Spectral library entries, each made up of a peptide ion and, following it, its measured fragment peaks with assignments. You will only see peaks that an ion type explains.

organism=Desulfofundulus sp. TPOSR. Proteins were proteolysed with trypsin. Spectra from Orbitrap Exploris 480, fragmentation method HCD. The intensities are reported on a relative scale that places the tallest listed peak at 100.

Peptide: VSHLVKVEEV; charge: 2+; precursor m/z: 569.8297
102.055 8.3 imm E
110.072 33.6 imm H
118.087 19.8 y1
159.114 8.5 a2
187.109 7.0 b2
225.099 16.3 int(SH)
229.119 42.3 y2-H2O
247.131 6.6 y2
251.152 11.2 int(HL)
306.157 22.9 b3-H2O
324.168 40.8 b3
338.184 7.3 int(SHL)
409.258 7.4 a4
437.253 30.1 b4
440.327 9.7 int(LVKV)
446.770 7.6 b8++
467.773 7.1 y8-H2O++
476.779 100.0 y8++
511.290 20.1 b9++
520.295 59.9 y9++
536.321 28.8 b5
560.822 12.6 parent-H2O++
585.325 8.2 y5-H2O
603.336 21.9 y5
664.419 9.4 b6
702.406 36.4 y6
745.472 7.5 b7-H2O
763.485 10.3 b7
815.489 34.9 y7
892.529 15.3 b8
952.554 10.6 y8
1021.575 8.3 b9
P(correct): 99%

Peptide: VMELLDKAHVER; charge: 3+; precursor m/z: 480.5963
104.053 16.1 imm M
175.120 21.9 y1
203.122 100.0 a2
215.141 26.7 int(EL-CO)
231.117 24.5 b2
243.135 18.2 int(EL)
244.131 13.2 int(DK)
261.092 23.2 int(ME)
360.158 11.9 b3
370.214 19.6 y6++
403.232 17.7 y3
427.729 29.1 y7++
484.267 45.8 y8++
540.290 40.1 y4
540.815 64.4 y9++
596.330 45.9 y10-H2O++
605.336 89.5 y10++
611.328 52.2 y5
670.856 72.8 y11++
739.423 30.5 y6
854.452 53.2 y7
967.537 28.0 y8
P(correct): 99%